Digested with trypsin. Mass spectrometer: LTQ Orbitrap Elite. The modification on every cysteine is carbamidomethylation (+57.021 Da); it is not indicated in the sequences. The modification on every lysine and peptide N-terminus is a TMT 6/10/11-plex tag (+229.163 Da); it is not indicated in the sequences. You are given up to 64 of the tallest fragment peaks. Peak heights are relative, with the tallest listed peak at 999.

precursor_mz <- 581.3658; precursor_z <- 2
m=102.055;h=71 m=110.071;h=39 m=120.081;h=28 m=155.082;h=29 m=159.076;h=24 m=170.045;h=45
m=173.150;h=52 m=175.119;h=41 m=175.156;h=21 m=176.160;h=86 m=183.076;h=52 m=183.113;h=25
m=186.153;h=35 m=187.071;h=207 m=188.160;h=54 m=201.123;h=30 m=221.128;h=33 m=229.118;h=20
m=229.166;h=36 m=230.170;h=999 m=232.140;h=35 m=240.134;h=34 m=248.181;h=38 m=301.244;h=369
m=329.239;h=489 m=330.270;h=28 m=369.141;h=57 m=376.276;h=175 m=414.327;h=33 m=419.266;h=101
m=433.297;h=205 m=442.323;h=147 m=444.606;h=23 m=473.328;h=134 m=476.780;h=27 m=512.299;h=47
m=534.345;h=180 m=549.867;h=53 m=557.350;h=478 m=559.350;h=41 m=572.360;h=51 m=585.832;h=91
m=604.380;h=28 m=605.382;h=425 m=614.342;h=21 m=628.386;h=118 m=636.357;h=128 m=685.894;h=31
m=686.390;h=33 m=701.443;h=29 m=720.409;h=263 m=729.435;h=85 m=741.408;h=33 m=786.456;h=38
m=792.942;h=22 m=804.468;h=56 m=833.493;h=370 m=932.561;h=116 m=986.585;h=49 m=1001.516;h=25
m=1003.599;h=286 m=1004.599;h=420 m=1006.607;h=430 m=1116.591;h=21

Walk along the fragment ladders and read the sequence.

A precursor at m/z 581.3658 with charge 2+ means a neutral mass of 1160.717 Da.

Beginning at water plus a proton (19.018), read the y ions from the C-terminus:
y1 376.276: +357.258 = K(+229.16)
y2 433.297: +57.021 = G
y3 534.345: +101.048 = T
y4 605.382: +71.037 = A
y5 720.409: +115.027 = D
y6 833.493: +113.084 = L/I
Step from the last y ion to MH+: 328.23 = V with the terminal +229.16

Reading from the N-terminal end, the b series starts at a proton (1.007):
b1 329.239: +328.232 = V with the terminal +229.16
b2 442.323: +113.084 = L/I
b3 557.350: +115.027 = D
b4 628.386: +71.036 = A
b5 729.435: +101.049 = T
b6 786.456: +57.021 = G
Subtract the last b ion from the whole peptide (MH+, less water): 357.26 = K(+229.16)

Match: VIDATGK, calculated mass 1160.717 Da. The ladders do not distinguish L from I.

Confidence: 0.99
Explained peaks: 159.076 int. TG, 187.071 int. DA, 201.123 int. ID-CO, 229.118 int. ID, 230.170 tag ion, 301.244 a(1), 329.239 b(1), 376.276 y(1), 414.327 a(2), 433.297 y(2), 442.323 b(2), 534.345 y(3), 557.350 b(3), 572.360 parent-H2O++, 605.382 y(4), 628.386 b(4), 701.443 a(5), 720.409 y(5), 729.435 b(5), 786.456 b(6), 833.493 y(6)